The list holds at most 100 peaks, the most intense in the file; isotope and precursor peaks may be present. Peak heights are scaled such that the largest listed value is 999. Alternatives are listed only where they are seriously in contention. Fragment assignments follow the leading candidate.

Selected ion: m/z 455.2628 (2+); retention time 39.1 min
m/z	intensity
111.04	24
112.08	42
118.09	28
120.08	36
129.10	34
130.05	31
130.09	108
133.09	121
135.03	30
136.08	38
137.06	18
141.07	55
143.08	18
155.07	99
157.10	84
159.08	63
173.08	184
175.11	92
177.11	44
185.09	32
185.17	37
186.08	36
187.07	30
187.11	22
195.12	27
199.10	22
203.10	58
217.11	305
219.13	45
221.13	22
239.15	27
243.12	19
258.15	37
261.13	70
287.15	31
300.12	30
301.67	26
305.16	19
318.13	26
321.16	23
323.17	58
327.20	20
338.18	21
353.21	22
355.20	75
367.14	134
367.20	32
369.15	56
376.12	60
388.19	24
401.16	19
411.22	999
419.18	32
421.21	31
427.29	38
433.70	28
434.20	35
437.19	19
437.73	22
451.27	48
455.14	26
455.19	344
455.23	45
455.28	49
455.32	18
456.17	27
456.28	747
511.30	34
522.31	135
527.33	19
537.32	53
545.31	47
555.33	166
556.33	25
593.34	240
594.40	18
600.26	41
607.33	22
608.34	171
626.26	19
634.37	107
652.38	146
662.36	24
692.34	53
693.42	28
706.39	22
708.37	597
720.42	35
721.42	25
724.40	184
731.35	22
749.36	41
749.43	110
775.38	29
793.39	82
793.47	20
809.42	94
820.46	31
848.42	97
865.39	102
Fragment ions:
258.15	y3 +PAA
355.20	y4 +P
185.09	b2 +SP
555.33	b5 +RIT
652.38	b6 +P
749.43	b7 +P
820.46	b8 +A
143.08	y2-H2O
537.32	b5-H2O
634.37	b6-H2O
157.10	a2
527.33	a5
556.33	b5 13C
Match: SPRITPPAA
How sure: high, 90%
Alternative assignments: none close
Mods: none
Precursor mass error: +3.4 ppm
Protein: Nuclear pore complex protein Nup214 (NUP214, P35658)
Position in protein: 666-674
Protein's organism: Homo sapiens
Observed mass: 908.511 Da

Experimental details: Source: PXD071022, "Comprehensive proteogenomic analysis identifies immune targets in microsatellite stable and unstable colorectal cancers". Sample origin: Homo sapiens. Recorded for this sample: material: primary tumor tissue (large intestine); clinical group: mucinous adenocarcinoma; extract: HLA class I peptides (W6/32 immunoprecipitation). The peptides were measured without protease digestion. Source instrument: Orbitrap Ascend.